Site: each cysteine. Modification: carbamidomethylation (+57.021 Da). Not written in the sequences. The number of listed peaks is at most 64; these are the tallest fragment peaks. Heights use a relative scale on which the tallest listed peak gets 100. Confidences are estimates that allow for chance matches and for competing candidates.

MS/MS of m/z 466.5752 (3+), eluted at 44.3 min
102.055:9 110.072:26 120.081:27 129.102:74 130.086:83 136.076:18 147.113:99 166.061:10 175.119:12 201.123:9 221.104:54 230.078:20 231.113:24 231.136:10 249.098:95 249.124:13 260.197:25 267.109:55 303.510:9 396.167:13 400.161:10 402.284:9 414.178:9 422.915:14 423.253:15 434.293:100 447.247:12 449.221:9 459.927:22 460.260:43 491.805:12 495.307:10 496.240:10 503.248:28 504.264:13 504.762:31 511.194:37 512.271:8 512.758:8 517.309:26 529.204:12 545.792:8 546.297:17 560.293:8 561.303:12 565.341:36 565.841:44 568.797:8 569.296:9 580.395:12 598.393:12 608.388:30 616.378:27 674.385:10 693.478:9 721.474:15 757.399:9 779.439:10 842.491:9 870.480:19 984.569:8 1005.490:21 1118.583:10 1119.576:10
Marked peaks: y1 (175.119), y3 (402.284), y4 (517.309), y5 (616.378), y6 (779.439), y7++ (447.247), y8++ (504.762), y9++ (561.303), y8-NH3++ (496.240), a1 (102.055), a2 (249.124), imm. F (120.081), imm. Y (136.076)
Possible identities:
1. EFIDNYVDVKR, fairly confident
Mods: none | Calculated mass: 1396.6987 Da | Precursor error: +3.6 ppm | Share of listed intensity explained: 15% | Observed mass: 1396.704 Da | Residues the ladder does not order: E1-F2, V9-K10

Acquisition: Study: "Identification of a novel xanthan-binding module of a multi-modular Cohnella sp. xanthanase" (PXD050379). Species: Cohnella sp. Experimental condition: strain: 56 VKM B-36720; genome: JAZDQE000000000; material: culture supernatant (secretome); extract: in-gel tryptic digest. For digestion, trypsin was used. MS instrument: Q Exactive HF | fragmentation: HCD.